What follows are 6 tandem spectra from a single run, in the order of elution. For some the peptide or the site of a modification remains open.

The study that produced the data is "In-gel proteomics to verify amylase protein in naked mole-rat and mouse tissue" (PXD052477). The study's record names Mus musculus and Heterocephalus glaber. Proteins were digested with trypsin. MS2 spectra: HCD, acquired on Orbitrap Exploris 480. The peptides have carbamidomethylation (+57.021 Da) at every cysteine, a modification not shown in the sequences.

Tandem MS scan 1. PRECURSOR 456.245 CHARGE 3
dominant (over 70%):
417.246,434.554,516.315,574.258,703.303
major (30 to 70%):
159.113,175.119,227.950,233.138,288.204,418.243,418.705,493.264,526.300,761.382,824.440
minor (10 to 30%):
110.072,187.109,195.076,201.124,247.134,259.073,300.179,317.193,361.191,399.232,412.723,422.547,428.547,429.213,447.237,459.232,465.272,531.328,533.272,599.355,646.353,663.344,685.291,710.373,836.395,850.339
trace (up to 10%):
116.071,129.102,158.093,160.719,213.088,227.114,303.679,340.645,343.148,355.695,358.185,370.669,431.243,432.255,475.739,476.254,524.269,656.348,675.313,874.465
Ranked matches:
1) ARQHLDDITAAR 99%
Matched peaks: 110.072: Imm-H, 158.093: y1-NH3, 175.119: y1, 247.134: b4++, 303.679: b5++, 317.193: y3, 361.191: b6++, 418.243: y4, 418.705: b7++, 465.272: a4, 493.264: b4, 531.328: y5, 646.353: y6, 761.382: y7, 836.395: b7, 874.465: y8

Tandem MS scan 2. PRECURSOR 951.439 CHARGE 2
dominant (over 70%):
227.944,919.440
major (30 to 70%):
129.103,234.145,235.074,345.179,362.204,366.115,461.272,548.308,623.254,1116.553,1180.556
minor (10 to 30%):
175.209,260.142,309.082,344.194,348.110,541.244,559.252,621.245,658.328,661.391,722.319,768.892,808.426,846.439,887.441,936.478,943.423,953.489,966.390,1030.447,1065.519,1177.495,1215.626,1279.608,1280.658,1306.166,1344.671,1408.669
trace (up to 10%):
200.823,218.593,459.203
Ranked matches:
1) M(ox)SMKEVDEQM(ox)LSVQSK 95%
Matched peaks: 129.103: y1-H2O, 234.145: y2, 235.074: b2, 260.142: int MK, 344.194: y3-H2O, 345.179: y3-NH3, 348.110: b3-H2O, 362.204: y3, 366.115: b3, 461.272: y4, 548.308: y5, 559.252: b5-CH4SO, 621.245: b10++, 623.254: b5, 661.391: y6, 722.319: b6, 768.892: y13++, 808.426: y7, 919.440: y8-NH3, 936.478: y8, 966.390: b8, 1030.447: b9-CH4SO, 1065.519: y9, 1116.553: y10-CH4SO, 1180.556: y10, 1215.626: y11-CH4SO, 1279.608: y11, 1344.671: y12-CH4SO, 1408.669: y12

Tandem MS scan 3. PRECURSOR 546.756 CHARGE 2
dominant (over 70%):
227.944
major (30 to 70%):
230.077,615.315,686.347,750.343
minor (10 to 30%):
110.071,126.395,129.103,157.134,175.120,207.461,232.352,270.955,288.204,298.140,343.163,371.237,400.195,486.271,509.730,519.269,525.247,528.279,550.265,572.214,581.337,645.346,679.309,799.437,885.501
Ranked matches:
1) DNLAEDIM(ox)R 80%
2) none of these 20%
Matched peaks: 175.120: y1, 230.077: b2, 343.163: b3, 371.237: y3-CH4SO, 550.265: y4, 679.309: y5, 686.347: y6-CH4SO, 750.343: y6

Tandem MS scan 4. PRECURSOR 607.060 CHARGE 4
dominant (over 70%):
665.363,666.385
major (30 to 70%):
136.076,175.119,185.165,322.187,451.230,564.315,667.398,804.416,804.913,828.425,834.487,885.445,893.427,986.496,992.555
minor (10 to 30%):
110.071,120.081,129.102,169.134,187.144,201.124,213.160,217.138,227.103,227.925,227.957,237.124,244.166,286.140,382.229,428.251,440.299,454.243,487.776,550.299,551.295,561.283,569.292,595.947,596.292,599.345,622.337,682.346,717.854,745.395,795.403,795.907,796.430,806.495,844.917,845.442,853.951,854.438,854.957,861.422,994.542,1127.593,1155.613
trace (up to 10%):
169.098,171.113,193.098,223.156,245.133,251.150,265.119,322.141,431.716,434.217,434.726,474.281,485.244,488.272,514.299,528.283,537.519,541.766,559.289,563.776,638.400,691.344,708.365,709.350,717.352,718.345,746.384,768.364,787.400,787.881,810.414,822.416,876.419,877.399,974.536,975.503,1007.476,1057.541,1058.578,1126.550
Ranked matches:
1) HIYFITGETKDQVANSAFVER 50%
2) none of these 50%
Matched peaks: 110.071: Imm-H, 120.081: Imm-F, 136.076: Imm-Y, 175.119: y1, 223.156: a2, 251.150: b2, 550.299: y4, 561.283: b4, 682.346: y12++, 691.344: y6-NH3, 708.365: y6, 717.352: b12++, 717.854: b12++ isotope, 822.416: y7, 876.419: y16++, 975.503: y9-NH3
Likely co-fragmented peptide: LVARPEPATGYTLEFR/3 at m/z 607.33, with 213.160: b2, 322.187: y2, 440.299: b4, 451.230: y3, 564.315: y4, 665.363: y5, 828.425: y6, 834.487: b8, 885.445: y7, 986.496: y8, 992.555: b10, 1155.613: b11

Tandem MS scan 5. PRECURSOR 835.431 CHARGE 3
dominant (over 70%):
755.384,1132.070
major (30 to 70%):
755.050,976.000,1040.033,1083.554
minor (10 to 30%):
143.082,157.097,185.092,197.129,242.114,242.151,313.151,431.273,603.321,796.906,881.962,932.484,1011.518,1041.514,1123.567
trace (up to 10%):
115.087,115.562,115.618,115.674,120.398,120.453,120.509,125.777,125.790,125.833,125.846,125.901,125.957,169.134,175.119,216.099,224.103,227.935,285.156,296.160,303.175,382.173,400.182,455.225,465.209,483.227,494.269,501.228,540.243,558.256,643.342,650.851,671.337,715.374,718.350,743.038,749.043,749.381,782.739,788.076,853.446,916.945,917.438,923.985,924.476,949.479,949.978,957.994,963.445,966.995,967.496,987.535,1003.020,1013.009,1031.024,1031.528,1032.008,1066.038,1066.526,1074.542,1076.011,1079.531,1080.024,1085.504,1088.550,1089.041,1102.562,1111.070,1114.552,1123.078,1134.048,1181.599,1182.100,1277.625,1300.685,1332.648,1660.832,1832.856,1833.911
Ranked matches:
1) AAVPSGASTGIYEALELRDGDKQR 99%
Matched peaks: 115.087: a2, 143.082: b2, 157.097: int PS-CO, 169.134: int VP-CO, 175.119: y1, 185.092: int PS, 197.129: int VP, 216.099: int SGA, 224.103: int PSG-H2O, 242.114: int PSG, 242.151: b3, 303.175: y2, 313.151: int PSGA, 400.182: int PSGAS, 431.273: y3, 494.269: y8++, 501.228: int PSGAST, 603.321: y5, 650.851: y11++, 715.374: y12++, 718.350: y6, 755.050: y21+++, 755.384: y21+++ isotope, 788.076: y22+++, 796.906: y13++, 853.446: y14++, 881.962: y15++, 932.484: y16++, 966.995: y17-H2O++, 967.496: y17-H2O++ isotope, 976.000: y17++, 987.535: y8, 1011.518: y18++, 1031.024: y19-H2O++, 1040.033: y19++, 1074.542: y20-H2O++, 1083.554: y20++, 1123.567: y21-NH3++, 1132.070: y21++, 1181.599: y22++, 1182.100: y22++ isotope, 1300.685: y11

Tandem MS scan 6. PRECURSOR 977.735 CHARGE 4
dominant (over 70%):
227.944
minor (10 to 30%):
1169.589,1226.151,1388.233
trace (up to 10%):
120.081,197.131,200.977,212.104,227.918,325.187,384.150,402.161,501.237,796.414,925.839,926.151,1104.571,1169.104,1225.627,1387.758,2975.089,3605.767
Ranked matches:
1) DATNVGDEGGFAPNILENSEALELVKEAIDKAGYTEK 60%
2) none of these 40%
Matched peaks: 120.081: Imm-F, 325.187: int PNI, 384.150: b4-H2O, 402.161: b4, 501.237: b5, 796.414: y7, 1104.571: y20++, 1169.104: y21++, 1169.589: y33+++, 1225.627: y22++